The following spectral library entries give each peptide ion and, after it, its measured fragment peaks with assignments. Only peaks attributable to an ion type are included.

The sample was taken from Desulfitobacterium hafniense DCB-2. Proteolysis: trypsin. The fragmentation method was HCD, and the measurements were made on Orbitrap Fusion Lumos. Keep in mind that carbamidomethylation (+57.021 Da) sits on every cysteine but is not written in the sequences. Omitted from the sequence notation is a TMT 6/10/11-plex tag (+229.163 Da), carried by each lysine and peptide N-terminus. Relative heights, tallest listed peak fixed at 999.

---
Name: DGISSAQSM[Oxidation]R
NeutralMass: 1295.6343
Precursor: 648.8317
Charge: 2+
Mz: [158.094, 175.121, 230.172, 345.200, 487.312, 515.309, 602.338, 616.831, 689.372, 718.354, 760.410, 888.464]
RelativeIntensity: [35, 71, 84, 74, 66, 41, 41, 999, 73, 52, 86, 206]
ion: ["y1-NH3", "y1", "cleaved tag", "b1", "a3", "b3", "b4", "precursor-CH4SO++", "b5", "y7-CH4SO", "b6", "b7"]
Reliability: secure, 99%

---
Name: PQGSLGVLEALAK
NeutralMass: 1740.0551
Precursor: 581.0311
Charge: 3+
Mz: [102.056, 157.135, 173.094, 183.078, 185.130, 185.167, 201.089, 213.162, 215.141, 230.172, 243.136, 270.184, 296.163, 314.174, 359.253, 376.280, 447.318, 455.287, 512.309, 560.403, 571.346, 599.341, 631.441, 684.432, 694.416, 712.427, 741.454, 742.473, 751.438, 760.485, 769.449, 840.523, 868.518, 873.570, 953.608, 981.603, 1110.647, 1181.685, 1182.688]
RelativeIntensity: [27, 42, 19, 13, 22, 18, 23, 15, 50, 141, 168, 14, 12, 47, 12, 405, 798, 48, 37, 335, 28, 171, 266, 45, 23, 136, 14, 35, 21, 149, 999, 154, 877, 42, 12, 135, 77, 47, 54]
ion: ["E immonium", "internal AL-CO", "internal EA-CO", "internal EA-H2O", "internal AL", "internal VL-CO", "internal EA", "internal VL", "internal LE-CO", "cleaved tag", "internal LE", "internal LGV", "internal LEA-H2O", "internal LEA", "y1-NH3", "y1", "y2", "b2", "b3", "y3", "a4", "b4", "y4", "a5", "b5-H2O", "b5", "a6", "y5-H2O", "b6-H2O", "y5", "b6", "a7", "b7", "y6", "a8", "b8", "b9", "b10", "b10 13C"]
Reliability: secure, 99%

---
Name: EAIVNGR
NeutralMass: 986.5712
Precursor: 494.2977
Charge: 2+
Mz: [112.088, 157.135, 158.094, 172.074, 175.121, 185.131, 214.121, 215.116, 230.173, 232.143, 271.143, 329.161, 331.222, 346.187, 359.217, 402.260, 428.230, 430.255, 445.257, 485.293, 485.786, 515.345, 543.341, 558.342, 612.354, 614.415, 629.380, 642.410, 728.459, 756.454, 813.477]
RelativeIntensity: [64, 41, 222, 38, 318, 41, 43, 122, 291, 96, 23, 200, 157, 80, 303, 107, 70, 735, 125, 50, 58, 178, 999, 100, 25, 47, 473, 368, 29, 146, 48]
ion: ["R-NH3 immonium", "internal AI-CO", "y1-NH3", "internal NG", "y1", "internal AI", "internal VN", "y2-NH3", "cleaved tag", "y2", "internal VNG", "y3-NH3", "a1", "y3", "b1", "a2", "y4-NH3", "b2", "y4", "precursor-H2O++", "precursor-NH3++", "a3", "b3", "y5", "y6-NH3", "a4", "y6", "b4", "a5", "b5", "b6"]
Reliability: secure, 99%